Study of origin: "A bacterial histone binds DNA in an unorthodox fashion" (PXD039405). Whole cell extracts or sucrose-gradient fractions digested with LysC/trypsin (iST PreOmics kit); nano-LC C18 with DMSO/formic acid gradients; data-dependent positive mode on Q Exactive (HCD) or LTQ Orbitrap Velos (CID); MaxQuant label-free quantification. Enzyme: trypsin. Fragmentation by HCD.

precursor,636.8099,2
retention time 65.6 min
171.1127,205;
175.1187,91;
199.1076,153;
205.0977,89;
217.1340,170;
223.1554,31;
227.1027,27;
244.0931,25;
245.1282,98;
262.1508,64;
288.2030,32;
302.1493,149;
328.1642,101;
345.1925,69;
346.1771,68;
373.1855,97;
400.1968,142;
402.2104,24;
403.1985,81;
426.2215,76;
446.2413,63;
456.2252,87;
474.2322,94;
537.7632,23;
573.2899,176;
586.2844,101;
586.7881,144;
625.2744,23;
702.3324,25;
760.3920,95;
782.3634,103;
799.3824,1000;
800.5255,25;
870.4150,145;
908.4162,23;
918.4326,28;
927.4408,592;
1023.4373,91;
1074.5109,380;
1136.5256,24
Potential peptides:
1. TPFGAPEFHNR	99%
Elemental formula: C58H81N17O16
Mass error: +0.4 ppm
Bonds covered: 9 of 10
Protein: Iron-containing redox enzyme family protein (B9G79_06940, A0A1Z3N7A0)
Precursor neutral mass: 1271.605 Da
Peak assignments: {"171.1127": "a2+", "175.1187": "y1+", "199.1076": "b2+", "205.0977": "int. FG", "217.1340": "int. PF-CO", "227.1027": "int. PE", "245.1282": "int. PF", "302.1493": "int. PFG", "328.1642": "b3-H2O+", "346.1771": "b3+", "373.1855": "int. PFGA", "400.1968": "y6++", "403.1985": "b4+", "426.2215": "y3+", "446.2413": "a5+", "456.2252": "b5-H2O+", "474.2322": "b5+", "537.7632": "y9++", "573.2899": "y4+", "586.2844": "y10++", "586.7881": "y10++ 13C", "625.2744": "int. PEFHN", "702.3324": "y5+", "782.3634": "y6-NH3+", "799.3824": "y6+", "870.4150": "y7+", "927.4408": "y8+", "1074.5109": "y9+"}